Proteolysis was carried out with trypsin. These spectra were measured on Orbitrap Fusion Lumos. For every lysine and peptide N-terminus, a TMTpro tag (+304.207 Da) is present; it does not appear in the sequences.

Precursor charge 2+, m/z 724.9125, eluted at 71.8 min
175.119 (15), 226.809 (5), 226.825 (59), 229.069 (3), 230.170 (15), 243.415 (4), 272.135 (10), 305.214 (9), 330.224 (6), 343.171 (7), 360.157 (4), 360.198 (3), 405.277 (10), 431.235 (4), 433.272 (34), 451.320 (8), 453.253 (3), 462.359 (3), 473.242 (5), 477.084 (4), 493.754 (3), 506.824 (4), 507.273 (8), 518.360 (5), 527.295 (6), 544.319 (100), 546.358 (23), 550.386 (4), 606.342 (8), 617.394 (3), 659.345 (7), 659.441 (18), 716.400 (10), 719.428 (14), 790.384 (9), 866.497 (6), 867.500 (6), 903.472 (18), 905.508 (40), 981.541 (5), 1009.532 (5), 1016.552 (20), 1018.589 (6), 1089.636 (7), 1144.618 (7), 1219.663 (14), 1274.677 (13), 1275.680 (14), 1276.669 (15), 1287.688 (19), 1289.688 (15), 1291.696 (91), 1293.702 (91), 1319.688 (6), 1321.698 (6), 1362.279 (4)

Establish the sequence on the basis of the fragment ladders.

Precursor (2+) at m/z 724.9125: neutral mass 1447.810 Da.

Beginning at water plus a proton (19.018), read the y ions from the C-terminus:
y1 175.119: +156.101 = R
y3 360.198: +185.079 = a gap consistent with A + N, or G + Q
y4 431.235: +71.037 = A
y5 544.319: +113.084 = L/I
y6 659.345: +115.026 = D
y7 790.384: +131.039 = M
y8 903.472: +113.088 = L/I
y9 1016.552: +113.080 = L/I
Remainder from the last y ion to MH+: 432.27 = Q with the terminal +304.21

Starting from a proton (1.007), the b series reads from the N-terminus:
b1 433.272: +432.265 = Q with the terminal +304.21
b2 546.358: +113.086 = L/I
b3 659.441: +113.083 = L/I
b5 905.508: +246.067 = a gap consistent with D + M
b6 1018.589: +113.081 = L/I
b7 1089.636: +71.047 = A
The gap from the last b ion to the whole peptide (MH+, less water) is 341.17, which corresponds to a gap (residues unknown)

Combined: QLLMDLA(185.079 Da)R. These steps give only the mass of each gap. Read L as L or I.

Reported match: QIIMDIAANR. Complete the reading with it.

The gap of 185.079 is AN, calculated 185.080.
The peptide's calculated mass is 1447.814 Da.

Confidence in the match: confident
Peak identities:
m/z 175.119: y1
m/z 272.135: y2-17
m/z 305.214: tag ion
m/z 343.171: y3-17
m/z 360.157: internal-IMD
m/z 360.198: y3
m/z 405.277: a1
m/z 431.235: y4
m/z 433.272: b1
m/z 473.242: internal-IIMD
m/z 518.360: a2
m/z 527.295: y5-17
m/z 544.319: y5
m/z 546.358: b2
m/z 659.345: y6
m/z 659.441: b3
m/z 716.400: precursor-17^2
m/z 790.384: y7
m/z 903.472: y8
m/z 905.508: b5
m/z 1016.552: y9
m/z 1018.589: b6
m/z 1089.636: b7